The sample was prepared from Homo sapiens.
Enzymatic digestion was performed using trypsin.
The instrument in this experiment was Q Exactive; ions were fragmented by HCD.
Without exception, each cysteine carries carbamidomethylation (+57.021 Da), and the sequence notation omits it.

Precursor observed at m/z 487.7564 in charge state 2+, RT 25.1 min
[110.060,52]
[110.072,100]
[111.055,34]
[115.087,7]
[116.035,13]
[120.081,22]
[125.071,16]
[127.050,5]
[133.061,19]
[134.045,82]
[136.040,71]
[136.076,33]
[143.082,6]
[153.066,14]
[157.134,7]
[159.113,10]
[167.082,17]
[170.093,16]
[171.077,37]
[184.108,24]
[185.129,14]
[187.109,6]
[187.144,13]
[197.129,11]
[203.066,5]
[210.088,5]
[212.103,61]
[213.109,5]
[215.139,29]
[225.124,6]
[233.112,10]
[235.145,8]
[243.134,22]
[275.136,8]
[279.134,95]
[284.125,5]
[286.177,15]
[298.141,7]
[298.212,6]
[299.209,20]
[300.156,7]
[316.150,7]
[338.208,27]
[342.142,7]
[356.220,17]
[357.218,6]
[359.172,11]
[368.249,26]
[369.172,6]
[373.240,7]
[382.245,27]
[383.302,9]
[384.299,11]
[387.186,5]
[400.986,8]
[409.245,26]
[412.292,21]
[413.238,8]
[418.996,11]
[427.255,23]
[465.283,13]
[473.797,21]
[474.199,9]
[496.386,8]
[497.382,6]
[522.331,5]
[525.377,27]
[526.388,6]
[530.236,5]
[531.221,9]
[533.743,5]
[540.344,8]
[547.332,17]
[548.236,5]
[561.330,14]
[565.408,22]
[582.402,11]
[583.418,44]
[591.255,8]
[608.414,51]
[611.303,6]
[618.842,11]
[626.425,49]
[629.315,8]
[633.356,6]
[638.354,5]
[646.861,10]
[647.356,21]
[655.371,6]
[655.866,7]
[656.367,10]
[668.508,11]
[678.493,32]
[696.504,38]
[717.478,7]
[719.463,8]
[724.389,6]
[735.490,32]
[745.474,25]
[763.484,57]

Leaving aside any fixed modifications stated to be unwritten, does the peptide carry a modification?
No, none.

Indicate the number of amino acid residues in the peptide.
It has 9 residues.

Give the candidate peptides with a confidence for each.
ELLALDSVD
P(correct): 0.99
Alternatives: nothing close

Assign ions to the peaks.
116.035 y1-H2O, 134.045 y1, 215.139 a2, 225.124 b2-H2O, 233.112 y2, 243.134 b2, 338.208 b3-H2O, 356.220 b3, 409.245 b4-H2O, 427.255 b4, 522.331 b5-H2O, 530.236 y5-H2O, 540.344 b5, 655.371 b6, 724.389 b7-H2O

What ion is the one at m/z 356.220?
The ion observed at m/z 356.220 is b3. It represents the first 3 residues (ELL), charge 1+.

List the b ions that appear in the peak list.
b2, b3, b4, b5 and b6.

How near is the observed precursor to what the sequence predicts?
Calc. m/z 487.7557, error +1.5 ppm.

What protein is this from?
BAG family molecular chaperone regulator 3 (BAG3, O95817), residues 461 to 469.